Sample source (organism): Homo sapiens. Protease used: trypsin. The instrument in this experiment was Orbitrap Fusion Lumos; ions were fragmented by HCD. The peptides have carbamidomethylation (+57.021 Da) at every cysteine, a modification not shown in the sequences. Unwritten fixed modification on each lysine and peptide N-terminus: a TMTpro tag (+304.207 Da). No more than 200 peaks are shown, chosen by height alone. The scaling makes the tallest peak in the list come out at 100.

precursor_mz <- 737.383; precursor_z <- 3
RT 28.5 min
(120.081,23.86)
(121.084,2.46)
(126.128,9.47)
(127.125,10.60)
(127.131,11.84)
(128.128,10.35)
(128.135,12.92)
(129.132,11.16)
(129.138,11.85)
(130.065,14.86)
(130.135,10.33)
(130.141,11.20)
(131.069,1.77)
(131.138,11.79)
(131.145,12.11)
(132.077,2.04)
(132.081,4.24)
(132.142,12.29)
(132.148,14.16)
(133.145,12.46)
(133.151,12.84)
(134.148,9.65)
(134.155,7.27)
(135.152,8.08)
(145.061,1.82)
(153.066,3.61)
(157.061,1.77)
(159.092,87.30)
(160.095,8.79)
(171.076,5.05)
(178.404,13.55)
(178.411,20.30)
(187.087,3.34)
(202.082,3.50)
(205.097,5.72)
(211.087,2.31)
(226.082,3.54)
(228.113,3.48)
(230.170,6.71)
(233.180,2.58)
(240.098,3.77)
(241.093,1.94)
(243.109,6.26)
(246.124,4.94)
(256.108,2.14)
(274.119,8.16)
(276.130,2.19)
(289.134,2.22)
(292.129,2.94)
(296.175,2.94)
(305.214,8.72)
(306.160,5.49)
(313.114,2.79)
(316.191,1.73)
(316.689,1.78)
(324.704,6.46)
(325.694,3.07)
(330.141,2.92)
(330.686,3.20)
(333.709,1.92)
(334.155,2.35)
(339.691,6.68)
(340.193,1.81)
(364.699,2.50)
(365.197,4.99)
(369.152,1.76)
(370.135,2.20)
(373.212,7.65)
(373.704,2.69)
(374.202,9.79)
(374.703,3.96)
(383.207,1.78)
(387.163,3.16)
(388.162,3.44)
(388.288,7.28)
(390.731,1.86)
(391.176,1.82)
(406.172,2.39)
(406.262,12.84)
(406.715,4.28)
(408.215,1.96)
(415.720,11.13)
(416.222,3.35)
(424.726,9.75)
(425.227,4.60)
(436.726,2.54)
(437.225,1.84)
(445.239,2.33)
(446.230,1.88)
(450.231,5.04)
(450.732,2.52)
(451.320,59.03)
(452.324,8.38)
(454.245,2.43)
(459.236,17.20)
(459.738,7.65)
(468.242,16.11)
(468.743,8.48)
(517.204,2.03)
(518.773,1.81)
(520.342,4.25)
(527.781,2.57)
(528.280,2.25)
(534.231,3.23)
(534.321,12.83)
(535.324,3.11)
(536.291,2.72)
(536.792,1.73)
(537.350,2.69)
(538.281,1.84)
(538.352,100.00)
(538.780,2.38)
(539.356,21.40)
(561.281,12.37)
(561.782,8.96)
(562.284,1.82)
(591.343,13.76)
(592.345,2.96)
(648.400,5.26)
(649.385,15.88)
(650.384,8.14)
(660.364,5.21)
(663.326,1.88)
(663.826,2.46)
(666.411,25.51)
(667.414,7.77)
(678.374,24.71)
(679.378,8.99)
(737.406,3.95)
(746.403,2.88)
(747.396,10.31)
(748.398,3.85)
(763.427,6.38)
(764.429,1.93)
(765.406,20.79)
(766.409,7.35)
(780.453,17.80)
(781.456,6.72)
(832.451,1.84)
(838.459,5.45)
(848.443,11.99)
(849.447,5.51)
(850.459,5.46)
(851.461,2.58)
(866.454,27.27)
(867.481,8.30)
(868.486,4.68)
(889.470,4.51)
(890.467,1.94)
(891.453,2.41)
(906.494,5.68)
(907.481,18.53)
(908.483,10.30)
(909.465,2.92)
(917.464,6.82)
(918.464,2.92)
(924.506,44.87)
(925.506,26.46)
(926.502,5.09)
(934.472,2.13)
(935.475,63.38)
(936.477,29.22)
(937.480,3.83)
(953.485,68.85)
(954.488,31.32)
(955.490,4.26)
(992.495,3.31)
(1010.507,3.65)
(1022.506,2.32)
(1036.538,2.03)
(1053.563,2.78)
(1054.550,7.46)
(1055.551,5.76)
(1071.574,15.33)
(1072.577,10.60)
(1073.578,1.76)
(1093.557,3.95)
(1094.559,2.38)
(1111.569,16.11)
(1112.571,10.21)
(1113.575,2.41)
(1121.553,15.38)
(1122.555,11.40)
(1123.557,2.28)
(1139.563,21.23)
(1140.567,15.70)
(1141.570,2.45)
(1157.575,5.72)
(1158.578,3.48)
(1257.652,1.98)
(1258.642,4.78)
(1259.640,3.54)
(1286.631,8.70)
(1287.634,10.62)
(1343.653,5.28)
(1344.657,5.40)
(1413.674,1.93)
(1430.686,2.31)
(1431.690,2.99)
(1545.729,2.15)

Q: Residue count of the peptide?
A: A total of 15 residues.

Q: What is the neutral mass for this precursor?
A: 2209.127 Da, where the mass equals 3 times (m/z − 1.00728).

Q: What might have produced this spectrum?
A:
  TQGSSTSWFGSNQSK (very strong, 99%)

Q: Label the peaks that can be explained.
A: 120.081: immonium F | 121.084: immonium F iso1 | 126.128: reporter | 127.125: reporter | 127.131: reporter | 128.128: reporter | 128.135: reporter | 129.132: reporter | 129.138: reporter | 130.135: reporter | 130.141: reporter | 131.138: reporter | 131.145: reporter | 132.142: reporter | 132.148: reporter | 133.145: reporter | 133.151: reporter | 134.148: reporter | 134.155: reporter | 135.152: reporter | 145.061: internal GS | 159.092: immonium W | 160.095: immonium W iso1 | 202.082: internal SN | 205.097: internal FG | 243.109: internal NQ | 246.124: internal SW-28 | 256.108: internal SW-18 | 274.119: internal SW | 292.129: internal FGS | 305.214: whole tag | 306.160: internal WF-28 | 324.704: y3-18^2+ | 330.141: internal SNQ | 333.709: y3^2+ | 334.155: internal WF | 387.163: internal GSNQ | 390.731: y4^2+ | 391.176: internal WFG | 406.172: internal FGSN | 406.262: b1 | 451.320: y1 | 452.324: y1 iso1 | 454.245: y6-17^2+ | 520.342: y2-18 | 527.781: y7-17^2+ | 528.280: y7-17^2+ iso1 | 534.321: b2 | 535.324: b2 iso1 | 536.291: y7^2+ | 536.792: y7^2+ iso1 | 538.352: y2 | 539.356: y2 iso1 | 591.343: b3 | 592.345: b3 iso1 | 648.400: y3-18 | 649.385: y3-17 | 650.384: y3-17 iso1 | 660.364: b4-18 | 666.411: y3 | 667.414: y3 iso1 | 678.374: b4 | 679.378: b4 iso1 | 737.406: a5 | 747.396: b5-18 | 748.398: b5-18 iso1 | 763.427: y4-17 | 764.429: y4-17 iso1 | 765.406: b5 | 766.409: b5 iso1 | 780.453: y4 | 781.456: y4 iso1 | 838.459: a6 | 848.443: b6-18 | 849.447: b6-18 iso1 | 866.454: b6 | 867.481: y5 | 868.486: y5 iso1 | 906.494: y6-18 | 907.481: y6-17 | 908.483: y6-17 iso1 | 924.506: y6 | 925.506: y6 iso1 | 926.502: y6 iso2 | 935.475: b7-18 | 936.477: b7-18 iso1 | 937.480: b7-18 iso2 | 953.485: b7 | 954.488: b7 iso1 | 955.490: b7 iso2 | 1053.563: y7-18 | 1054.550: y7-17 | 1055.551: y7-17 iso1 | 1071.574: y7 | 1072.577: y7 iso1 | 1073.578: y7 iso2 | 1111.569: a8 | 1112.571: a8 iso1 | 1113.575: a8 iso2 | 1121.553: b8-18 | 1122.555: b8-18 iso1 | 1123.557: b8-18 iso2 | 1139.563: b8 | 1140.567: b8 iso1 | 1141.570: b8 iso2 | 1257.652: y8 | 1258.642: a9 | 1259.640: a9 iso1 | 1286.631: b9 | 1287.634: b9 iso1 | 1343.653: b10 | 1344.657: b10 iso1 | 1430.686: b11 | 1431.690: b11 iso1

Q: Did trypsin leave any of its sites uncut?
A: Count: 0.

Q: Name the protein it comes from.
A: Rho GTPase-activating protein 12 (ARHGAP12, Q8IWW6), residues 503 to 517.